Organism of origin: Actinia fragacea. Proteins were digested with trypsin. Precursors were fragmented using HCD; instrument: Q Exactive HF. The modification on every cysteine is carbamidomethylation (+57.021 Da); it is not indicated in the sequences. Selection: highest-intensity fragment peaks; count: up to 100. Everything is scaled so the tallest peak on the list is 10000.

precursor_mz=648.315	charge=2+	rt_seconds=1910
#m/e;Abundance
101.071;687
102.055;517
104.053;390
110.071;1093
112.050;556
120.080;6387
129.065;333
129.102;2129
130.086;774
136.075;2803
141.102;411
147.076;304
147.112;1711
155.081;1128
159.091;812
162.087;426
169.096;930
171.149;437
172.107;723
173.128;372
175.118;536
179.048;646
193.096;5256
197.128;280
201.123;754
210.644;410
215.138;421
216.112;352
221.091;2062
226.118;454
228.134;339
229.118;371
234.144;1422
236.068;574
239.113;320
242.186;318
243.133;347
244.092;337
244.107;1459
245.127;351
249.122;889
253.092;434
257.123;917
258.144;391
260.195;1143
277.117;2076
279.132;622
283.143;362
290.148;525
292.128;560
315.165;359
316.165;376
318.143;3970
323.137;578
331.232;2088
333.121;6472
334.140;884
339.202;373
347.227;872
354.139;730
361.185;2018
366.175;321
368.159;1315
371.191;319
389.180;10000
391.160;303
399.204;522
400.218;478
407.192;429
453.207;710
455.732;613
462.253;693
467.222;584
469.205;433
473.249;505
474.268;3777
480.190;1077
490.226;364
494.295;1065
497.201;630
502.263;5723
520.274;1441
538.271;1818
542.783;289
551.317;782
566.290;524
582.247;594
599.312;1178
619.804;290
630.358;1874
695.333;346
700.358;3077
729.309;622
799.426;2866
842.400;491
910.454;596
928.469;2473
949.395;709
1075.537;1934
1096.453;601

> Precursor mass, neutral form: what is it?
1294.615 Da [(m/z − 1.00728) × 2].

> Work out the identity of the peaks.
102.055 = immonium E; 110.071 = immonium H; 120.080 = immonium F; 129.102 = y1-H2O; 130.086 = y1-NH3; 136.075 = immonium Y; 147.112 = y1; 193.096 = a2; 221.091 = b2; 234.144 = y2; 347.227 = y3; 354.139 = internal-THD; 366.175 = internal-HDI; 368.159 = b3; 400.218 = y7^2; 453.207 = internal-VTHD; 455.732 = y8-H2O^2; 462.253 = y4; 467.222 = internal-EVTH; 469.205 = a4; 497.201 = b4; 538.271 = y9^2; 599.312 = y5; 619.804 = y10^2; 700.358 = y6; 799.426 = y7; 910.454 = y8-H2O; 928.469 = y8; 949.395 = b8; 1075.537 = y9

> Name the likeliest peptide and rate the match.
1) GYFEVTHDISK: 99%